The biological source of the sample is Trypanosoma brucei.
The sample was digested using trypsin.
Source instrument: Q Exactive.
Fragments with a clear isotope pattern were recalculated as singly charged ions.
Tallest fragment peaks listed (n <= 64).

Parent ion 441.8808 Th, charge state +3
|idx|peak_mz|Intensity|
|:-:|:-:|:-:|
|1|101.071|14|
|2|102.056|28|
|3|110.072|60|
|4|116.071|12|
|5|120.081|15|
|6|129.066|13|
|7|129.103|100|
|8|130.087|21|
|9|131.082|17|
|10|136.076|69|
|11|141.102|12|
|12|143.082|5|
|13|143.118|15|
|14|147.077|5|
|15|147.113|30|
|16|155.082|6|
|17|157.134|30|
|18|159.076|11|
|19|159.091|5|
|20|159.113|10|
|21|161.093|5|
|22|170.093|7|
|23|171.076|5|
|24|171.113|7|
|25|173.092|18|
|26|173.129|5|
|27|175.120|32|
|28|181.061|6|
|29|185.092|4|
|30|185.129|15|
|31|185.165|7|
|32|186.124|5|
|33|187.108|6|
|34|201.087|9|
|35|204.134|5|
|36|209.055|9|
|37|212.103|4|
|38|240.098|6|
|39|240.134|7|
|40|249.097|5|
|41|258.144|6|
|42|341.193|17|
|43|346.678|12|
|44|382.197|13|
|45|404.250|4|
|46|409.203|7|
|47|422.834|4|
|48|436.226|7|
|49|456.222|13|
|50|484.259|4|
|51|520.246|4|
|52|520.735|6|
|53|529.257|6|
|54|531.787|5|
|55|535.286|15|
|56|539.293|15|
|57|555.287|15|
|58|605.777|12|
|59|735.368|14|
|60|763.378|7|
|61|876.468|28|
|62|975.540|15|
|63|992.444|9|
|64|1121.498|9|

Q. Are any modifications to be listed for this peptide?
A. Yes, specifically oxidation on M5.

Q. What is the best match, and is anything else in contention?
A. LAEQM[Oxidation]AEMKEK
Confidence: near certain, 99%
Runners-up: -

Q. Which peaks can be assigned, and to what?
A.
147.11	y1
404.25	y3
535.29	y4
735.37	y6
605.78	y10^2
185.13	b2
129.10	y1-H2O
130.09	y1-NH3
258.14	y2-H2O
992.44	y8-H2O
1121.50	y9-H2O
157.13	a2
101.07	imm(Q)
102.06	imm(E)

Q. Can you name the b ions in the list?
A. b2.

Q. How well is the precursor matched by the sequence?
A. Theoretical m/z = 441.8810, thus error = -0.3 ppm.

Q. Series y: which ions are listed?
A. y1, y3, y4, y6 and y10.

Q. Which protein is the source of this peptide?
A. Microtubule-associated protein (Tb11.01.3805, Q382Y3), residues 83 to 93.